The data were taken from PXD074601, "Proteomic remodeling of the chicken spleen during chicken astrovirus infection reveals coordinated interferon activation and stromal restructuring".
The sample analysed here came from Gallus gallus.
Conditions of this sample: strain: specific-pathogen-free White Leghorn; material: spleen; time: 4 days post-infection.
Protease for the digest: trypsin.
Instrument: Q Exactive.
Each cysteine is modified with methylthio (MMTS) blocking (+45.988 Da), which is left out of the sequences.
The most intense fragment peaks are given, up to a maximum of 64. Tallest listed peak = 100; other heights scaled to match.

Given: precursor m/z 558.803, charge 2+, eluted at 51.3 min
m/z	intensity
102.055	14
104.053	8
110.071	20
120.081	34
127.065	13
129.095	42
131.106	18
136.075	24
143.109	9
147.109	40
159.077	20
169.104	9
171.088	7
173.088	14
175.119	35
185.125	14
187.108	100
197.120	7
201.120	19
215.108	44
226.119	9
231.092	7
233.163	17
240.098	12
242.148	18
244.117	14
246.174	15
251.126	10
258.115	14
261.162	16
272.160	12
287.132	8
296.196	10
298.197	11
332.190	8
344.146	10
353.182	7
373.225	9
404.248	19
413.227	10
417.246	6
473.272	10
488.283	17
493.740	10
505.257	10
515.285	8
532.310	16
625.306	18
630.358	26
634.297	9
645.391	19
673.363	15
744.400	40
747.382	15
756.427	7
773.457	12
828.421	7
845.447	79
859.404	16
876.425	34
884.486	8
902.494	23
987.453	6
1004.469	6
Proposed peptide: TGITNAAALER
Chance of being right: 99%
Competing matches: none in contention
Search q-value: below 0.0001 | Neutral mass: 1115.591 Da
Peak annotations:
imm E	102.055
b2	159.077
y1	175.119
b3	272.160
y2-NH3	287.132
y3	417.246
y4	488.283
y6	630.358
y7	744.400
y8-NH3	828.421
y8	845.447